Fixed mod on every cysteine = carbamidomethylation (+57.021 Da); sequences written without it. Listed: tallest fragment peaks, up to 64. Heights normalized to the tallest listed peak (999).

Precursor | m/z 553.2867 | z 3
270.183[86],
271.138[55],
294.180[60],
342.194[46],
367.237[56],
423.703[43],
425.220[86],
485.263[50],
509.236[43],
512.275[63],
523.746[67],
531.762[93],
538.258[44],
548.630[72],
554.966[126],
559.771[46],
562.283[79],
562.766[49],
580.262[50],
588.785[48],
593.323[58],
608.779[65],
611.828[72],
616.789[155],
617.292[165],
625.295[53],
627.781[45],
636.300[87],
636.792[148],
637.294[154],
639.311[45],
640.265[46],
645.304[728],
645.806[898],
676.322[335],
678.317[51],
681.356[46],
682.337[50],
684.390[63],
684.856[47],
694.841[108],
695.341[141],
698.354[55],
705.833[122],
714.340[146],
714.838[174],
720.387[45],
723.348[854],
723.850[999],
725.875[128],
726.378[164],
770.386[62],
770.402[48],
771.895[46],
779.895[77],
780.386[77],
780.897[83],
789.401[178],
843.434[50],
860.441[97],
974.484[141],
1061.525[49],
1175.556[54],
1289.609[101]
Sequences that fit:
1) VIGVGGGGSNAINHMFK (99%)
Elemental formula: C72H116N22O21S
Mass error: -1.4 ppm
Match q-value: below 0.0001
Measured neutral mass: 1656.838 Da
Residues whose order the peaks leave open: F16-K17
Peak identities: 723.850 y15++ 13C, 645.806 y13++ 13C, 723.348 y15++, 645.304 y13++, 676.322 y5, 789.401 y6, 714.838 y15-NH3++, 617.292 y12++ 13C, 616.789 y12++, 637.294 y13-NH3++ 13C, 636.792 y13-NH3++, 714.340 y15-H2O++, 695.341 y14++ 13C, 974.484 y8, 694.841 y14++, 1289.609 y13, 860.441 y7, 636.300 y13-H2O++, 425.220 y3, 270.183 b3, 562.283 y4, 779.895 y16++, 780.386 b10-H2O, 294.180 y2, 271.138 GVGG internal, 1175.556 y11, 1061.525 y9, 559.771 y10++

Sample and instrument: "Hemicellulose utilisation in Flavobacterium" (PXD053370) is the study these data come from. In terms of species, the sample is from Flavobacterium sp. F52. Conditions of this sample: material: whole cells; medium: minimal A medium with glucose. Proteolysis was carried out with trypsin. The mass spectrometer was Orbitrap Fusion.